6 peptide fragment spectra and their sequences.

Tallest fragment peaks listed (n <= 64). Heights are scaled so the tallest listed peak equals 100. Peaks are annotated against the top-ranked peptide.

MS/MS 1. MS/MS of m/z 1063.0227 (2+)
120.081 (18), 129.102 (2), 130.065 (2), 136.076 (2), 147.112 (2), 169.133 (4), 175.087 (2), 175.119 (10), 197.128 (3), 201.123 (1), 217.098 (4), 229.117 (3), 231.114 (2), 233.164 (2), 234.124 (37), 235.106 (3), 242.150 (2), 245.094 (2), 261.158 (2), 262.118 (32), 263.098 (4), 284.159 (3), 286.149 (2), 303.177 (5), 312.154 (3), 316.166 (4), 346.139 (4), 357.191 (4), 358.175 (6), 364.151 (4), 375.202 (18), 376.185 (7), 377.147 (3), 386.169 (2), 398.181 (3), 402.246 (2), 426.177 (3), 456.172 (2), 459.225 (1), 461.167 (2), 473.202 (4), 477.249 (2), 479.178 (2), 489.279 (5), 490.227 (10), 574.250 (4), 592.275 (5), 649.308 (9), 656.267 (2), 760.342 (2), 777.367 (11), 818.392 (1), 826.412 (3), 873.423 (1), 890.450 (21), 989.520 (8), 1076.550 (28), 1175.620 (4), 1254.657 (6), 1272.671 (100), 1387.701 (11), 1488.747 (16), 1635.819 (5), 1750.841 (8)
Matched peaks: 175.119 y1 +R | 303.177 y2 +Q | 402.246 y3 +V | 489.279 y4 +S | 649.308 y5 +C[Carbamidomethyl] | 777.367 y6 +Q | 890.450 y7 +L | 989.520 y8 +V | 1076.550 y9 +S | 1175.620 y10 +V | 1272.671 y11 +P | 1387.701 y12 +D | 1488.747 y13 +T | 1635.819 y14 +F | 1750.841 y15 +D | 262.118 b2 +NF | 375.202 b3 +L | 490.227 b4 +D | 286.149 y2-NH3 | 760.342 y6-NH3 | 873.423 y7-NH3 | 1254.657 y11-H2O | 245.094 b2-NH3 | 357.191 b3-H2O | 358.175 b3-NH3 | 473.202 b4-NH3 | 234.124 a2 | 169.133 internal-PV-CO | 197.128 internal-PV | 201.123 internal-LD-CO | 229.117 internal-LD | 233.164 internal-FL-CO | 235.106 internal-DF-CO | 242.150 internal-LQ | 261.158 internal-FL | 263.098 internal-DF | 284.159 internal-PVS | 312.154 internal-DPV | 346.139 internal-DFT-H2O | 364.151 internal-DFT | 376.185 internal-FLD | 479.178 internal-DFTD | 120.081 Imm-F
Sequences that fit:
1. NFLDFTDPVSVLQC[Carbamidomethyl]SVQR, 99%
Theoretical neutral mass: 2124.0310 Da | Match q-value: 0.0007

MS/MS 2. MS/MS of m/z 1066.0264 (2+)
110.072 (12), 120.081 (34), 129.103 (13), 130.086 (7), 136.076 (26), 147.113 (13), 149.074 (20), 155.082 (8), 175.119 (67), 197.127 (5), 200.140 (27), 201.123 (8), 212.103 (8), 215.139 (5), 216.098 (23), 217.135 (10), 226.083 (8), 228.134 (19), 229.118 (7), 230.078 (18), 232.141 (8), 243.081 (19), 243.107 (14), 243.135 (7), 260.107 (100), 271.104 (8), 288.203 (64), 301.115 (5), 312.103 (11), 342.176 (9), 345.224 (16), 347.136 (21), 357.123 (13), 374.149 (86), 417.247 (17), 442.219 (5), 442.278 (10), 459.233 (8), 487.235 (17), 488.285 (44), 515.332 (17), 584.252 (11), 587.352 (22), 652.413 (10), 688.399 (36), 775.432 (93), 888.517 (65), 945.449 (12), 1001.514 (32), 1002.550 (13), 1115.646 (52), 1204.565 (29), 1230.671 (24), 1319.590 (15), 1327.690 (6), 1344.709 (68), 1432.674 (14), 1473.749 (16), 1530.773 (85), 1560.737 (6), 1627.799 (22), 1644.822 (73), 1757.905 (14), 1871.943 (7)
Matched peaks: 175.119 y1 +R | 288.203 y2 +L | 417.247 y3 +E | 488.285 y4 +A | 587.352 y5 +V | 688.399 y6 +T | 775.432 y7 +S | 888.517 y8 +L | 1115.646 y10 +NL | 1230.671 y11 +D | 1344.709 y12 +N | 1473.749 y13 +E | 1530.773 y14 +G | 1644.822 y15 +N | 1757.905 y16 +L | 1871.943 y17 +N | 260.107 b2 +MQ | 374.149 b3 +N | 487.235 b4 +L | 1327.690 y12-NH3 | 1627.799 y15-NH3 | 243.081 b2-NH3 | 357.123 b3-NH3 | 584.252 b5-NH3 | 459.233 a4 | 200.140 internal-NL-CO | 201.123 internal-LS | 215.139 internal-EL-CO | 228.134 internal-NL | 230.078 internal-ND | 243.107 internal-QN | 243.135 internal-EL | 301.115 internal-NGE | 342.176 internal-NLN
Sequences that fit:
1. MQNLNGENDNLLSTVAELR, 99%
Theoretical neutral mass: 2130.0375 Da | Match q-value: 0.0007

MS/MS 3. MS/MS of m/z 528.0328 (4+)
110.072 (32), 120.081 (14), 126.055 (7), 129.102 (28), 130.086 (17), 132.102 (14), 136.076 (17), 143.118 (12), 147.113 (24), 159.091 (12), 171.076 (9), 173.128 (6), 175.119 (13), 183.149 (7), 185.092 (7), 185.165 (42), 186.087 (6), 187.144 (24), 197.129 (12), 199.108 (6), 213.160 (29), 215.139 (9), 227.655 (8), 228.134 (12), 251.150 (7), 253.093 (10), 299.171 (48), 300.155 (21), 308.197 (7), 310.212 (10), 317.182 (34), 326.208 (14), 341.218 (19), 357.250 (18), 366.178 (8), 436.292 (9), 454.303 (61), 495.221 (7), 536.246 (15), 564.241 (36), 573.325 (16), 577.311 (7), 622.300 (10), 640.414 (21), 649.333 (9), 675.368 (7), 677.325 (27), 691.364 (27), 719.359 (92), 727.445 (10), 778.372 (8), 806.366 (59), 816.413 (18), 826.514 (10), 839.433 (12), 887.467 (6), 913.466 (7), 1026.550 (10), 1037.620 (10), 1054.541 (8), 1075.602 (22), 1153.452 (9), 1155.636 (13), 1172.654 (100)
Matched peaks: 147.113 y1 +K | 357.250 y3 +PL | 454.303 y4 +P | 227.655 y4++ | 1075.602 y10 | 1172.654 y11 +P | 129.102 y1-H2O | 130.086 y1-NH3 | 436.292 y4-H2O | 1155.636 y11-NH3 | 564.241 b5-H2O | 677.325 b6-H2O | 806.366 b7-H2O | 308.197 internal-PPL | 366.178 internal-IDH | 495.221 internal-DHLE | 110.072 Imm-H
Sequences that fit:
1. ESIDHLEIPSSRPGHPPLK, 90%
Theoretical neutral mass: 2108.1015 Da | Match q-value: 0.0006 | Species: Spodoptera frugiperda

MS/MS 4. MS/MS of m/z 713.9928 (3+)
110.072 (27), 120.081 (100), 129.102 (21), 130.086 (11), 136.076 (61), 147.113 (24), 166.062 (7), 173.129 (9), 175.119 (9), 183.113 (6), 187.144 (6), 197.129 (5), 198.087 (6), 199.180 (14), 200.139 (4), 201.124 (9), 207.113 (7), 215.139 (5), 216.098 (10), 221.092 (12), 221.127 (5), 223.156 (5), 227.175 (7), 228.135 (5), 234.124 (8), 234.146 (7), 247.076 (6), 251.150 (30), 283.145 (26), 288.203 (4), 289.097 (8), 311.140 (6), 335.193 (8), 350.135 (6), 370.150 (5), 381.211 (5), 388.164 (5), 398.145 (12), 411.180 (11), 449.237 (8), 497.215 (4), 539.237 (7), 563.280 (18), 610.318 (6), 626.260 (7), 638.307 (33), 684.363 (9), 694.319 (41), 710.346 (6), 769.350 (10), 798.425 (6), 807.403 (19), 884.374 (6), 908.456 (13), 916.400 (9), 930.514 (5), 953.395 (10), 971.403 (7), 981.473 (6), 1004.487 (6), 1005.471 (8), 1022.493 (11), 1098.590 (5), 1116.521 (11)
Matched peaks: 147.113 y1 +K | 234.146 y2 +S | 335.193 y3 +T | 449.237 y4 +N | 563.280 y5 +N | 694.319 y6 +M | 807.403 y7 +L | 908.456 y8 +T | 1022.493 y9 +N | 251.150 b2 +LH | 411.180 b3 +C[Carbamidomethyl] | 539.237 b5 +AG | 638.307 b6 +V | 769.350 b7 +M | 884.374 b8 +D | 971.403 b9 +S | 129.102 y1-H2O | 130.086 y1-NH3 | 1004.487 y9-H2O | 1005.471 y9-NH3 | 953.395 b9-H2O | 223.156 a2 | 610.318 a6 | 187.144 internal-TL-CO | 197.129 internal-TL-H2O | 198.087 internal-NT-H2O | 215.139 internal-TL | 216.098 internal-NT | 228.135 internal-AGV | 247.076 internal-MD | 289.097 internal-C[Carbamidomethyl]AG | 350.135 internal-DSF | 388.164 internal-C[Carbamidomethyl]AGV | 110.072 Imm-H | 120.081 Imm-F
Sequences that fit:
1. LHC[Carbamidomethyl]AGVMDSFNTLMNNTSK, 99%
Theoretical neutral mass: 2138.9547 Da | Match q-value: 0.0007

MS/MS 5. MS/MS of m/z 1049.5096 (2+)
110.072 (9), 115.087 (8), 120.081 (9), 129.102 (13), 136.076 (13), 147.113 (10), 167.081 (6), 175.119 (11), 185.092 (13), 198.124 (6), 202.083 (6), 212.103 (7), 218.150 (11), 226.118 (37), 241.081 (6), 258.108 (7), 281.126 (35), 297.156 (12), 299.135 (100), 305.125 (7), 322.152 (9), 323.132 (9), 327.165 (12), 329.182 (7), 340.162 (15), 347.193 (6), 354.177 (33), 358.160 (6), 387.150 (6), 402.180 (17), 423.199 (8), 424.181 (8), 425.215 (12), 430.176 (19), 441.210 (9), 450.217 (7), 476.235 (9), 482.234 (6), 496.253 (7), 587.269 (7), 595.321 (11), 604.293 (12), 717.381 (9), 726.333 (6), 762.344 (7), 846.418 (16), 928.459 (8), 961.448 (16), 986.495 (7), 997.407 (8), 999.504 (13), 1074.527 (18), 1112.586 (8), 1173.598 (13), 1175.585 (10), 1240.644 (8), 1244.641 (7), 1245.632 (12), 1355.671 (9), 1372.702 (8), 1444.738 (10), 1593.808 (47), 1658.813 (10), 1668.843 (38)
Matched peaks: 147.113 y1 +K | 218.150 y2 +A | 347.193 y3 +E | 476.235 y4 +E | 604.293 y5 +Q | 717.381 y6 +I | 846.418 y7 +E | 961.448 y8 +D | 1074.527 y9 +I | 1173.598 y10 +V | 1244.641 y11 +A | 1372.702 y12 +Q | 1668.843 y15 +PQA | 185.092 b2 +PS | 299.135 b3 +N | 430.176 b4 +M | 129.102 y1-H2O | 329.182 y3-H2O | 587.269 y5-NH3 | 1355.671 y12-NH3 | 167.081 b2-H2O | 281.126 b3-H2O | 402.180 a4 | 198.124 internal-PQ-CO | 202.083 internal-SN | 226.118 internal-PQ | 258.108 internal-QE | 297.156 internal-PQA | 358.160 internal-IDE | 387.150 internal-QEE | 425.215 internal-PQAQ | 496.253 internal-PQAQA | 595.321 internal-PQAQAV
Sequences that fit:
1. PSNMPQAQAVIDEIQEEAK, 90%
Theoretical neutral mass: 2097.0048 Da

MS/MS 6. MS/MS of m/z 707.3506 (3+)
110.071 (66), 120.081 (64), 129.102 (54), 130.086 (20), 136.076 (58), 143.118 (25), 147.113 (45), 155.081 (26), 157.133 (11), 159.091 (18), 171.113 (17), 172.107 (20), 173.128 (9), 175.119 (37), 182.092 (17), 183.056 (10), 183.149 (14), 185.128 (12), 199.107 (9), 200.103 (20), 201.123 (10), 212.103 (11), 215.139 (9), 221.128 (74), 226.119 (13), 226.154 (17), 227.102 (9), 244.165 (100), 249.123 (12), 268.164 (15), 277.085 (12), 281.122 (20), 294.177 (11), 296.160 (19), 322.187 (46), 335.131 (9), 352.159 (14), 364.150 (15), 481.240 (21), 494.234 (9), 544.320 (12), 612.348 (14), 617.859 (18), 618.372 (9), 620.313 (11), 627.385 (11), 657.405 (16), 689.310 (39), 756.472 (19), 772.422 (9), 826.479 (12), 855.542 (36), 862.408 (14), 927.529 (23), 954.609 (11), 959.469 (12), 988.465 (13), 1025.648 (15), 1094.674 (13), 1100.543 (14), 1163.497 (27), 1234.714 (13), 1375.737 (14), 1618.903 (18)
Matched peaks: 147.113 y1 +K | 612.348 y5 | 826.479 y7 +TI | 927.529 y8 +T | 1234.714 y11 +PPL | 617.859 y11++ | 171.113 b2 +GI | 129.102 y1-H2O | 130.086 y1-NH3 | 143.118 a2 | 110.071 Imm-H | 136.076 Imm-Y
Sequences that fit:
1. GIM[Oxidation]EM[Oxidation]YEPPLTTINTHLK, 90%
Theoretical neutral mass: 2119.0330 Da | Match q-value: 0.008

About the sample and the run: Organisms in this study: Spodoptera frugiperda and Trichoplusia ni. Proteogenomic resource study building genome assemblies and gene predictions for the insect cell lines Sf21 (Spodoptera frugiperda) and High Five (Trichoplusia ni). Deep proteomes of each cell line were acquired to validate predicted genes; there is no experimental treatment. Proteins were subjected to digestion with trypsin. Processing: isotope clusters collapsed and converted to charge 1; other peaks left as measured.